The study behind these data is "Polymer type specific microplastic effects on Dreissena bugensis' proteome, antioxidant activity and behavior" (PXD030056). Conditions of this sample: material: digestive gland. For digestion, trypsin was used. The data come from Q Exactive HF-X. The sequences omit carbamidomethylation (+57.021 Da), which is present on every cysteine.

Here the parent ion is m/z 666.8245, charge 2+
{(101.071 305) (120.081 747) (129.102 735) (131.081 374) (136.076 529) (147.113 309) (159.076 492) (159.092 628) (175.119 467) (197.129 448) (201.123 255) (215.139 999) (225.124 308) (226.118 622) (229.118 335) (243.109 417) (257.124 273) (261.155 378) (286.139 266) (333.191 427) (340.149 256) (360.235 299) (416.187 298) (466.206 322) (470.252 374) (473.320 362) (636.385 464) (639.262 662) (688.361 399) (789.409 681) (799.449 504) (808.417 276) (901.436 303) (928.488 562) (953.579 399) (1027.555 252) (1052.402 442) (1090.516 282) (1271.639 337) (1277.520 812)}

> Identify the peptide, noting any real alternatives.
EIDWTADQINK (99%)

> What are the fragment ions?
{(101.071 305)[Imm-Q] (120.081 747)[?] (129.102 735)[y1-H2O] (131.081 374)[?] (136.076 529)[?] (147.113 309)[y1] (159.076 492)[?] (159.092 628)[Imm-W] (175.119 467)[?] (197.129 448)[?] (201.123 255)[?] (215.139 999)[a2] (225.124 308)[b2-H2O] (226.118 622)[?] (229.118 335)[?] (243.109 417)[?] (257.124 273)[?] (261.155 378)[y2] (286.139 266)[?] (333.191 427)[?] (340.149 256)[b3-H2O] (360.235 299)[?] (416.187 298)[?] (466.206 322)[?] (470.252 374)[?] (473.320 362)[?] (636.385 464)[?] (639.262 662)[?] (688.361 399)[y6] (789.409 681)[y7] (799.449 504)[?] (808.417 276)[?] (901.436 303)[?] (928.488 562)[?] (953.579 399)[?] (1027.555 252)[?] (1052.402 442)[?] (1090.516 282)[y9] (1271.639 337)[?] (1277.520 812)[?]}

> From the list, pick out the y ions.
y1, y2, y6, y7 and y9.

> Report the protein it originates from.
Uncharacterized protein (DPMN_076841, A0A9D3YMB4, Dreissena polymorpha), residues 61 to 71.

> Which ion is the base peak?
You are looking at a2 at m/z 215.139, which corresponds to the first 2 residues (EI), charge 1+, minus CO.

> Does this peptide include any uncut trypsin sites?
No.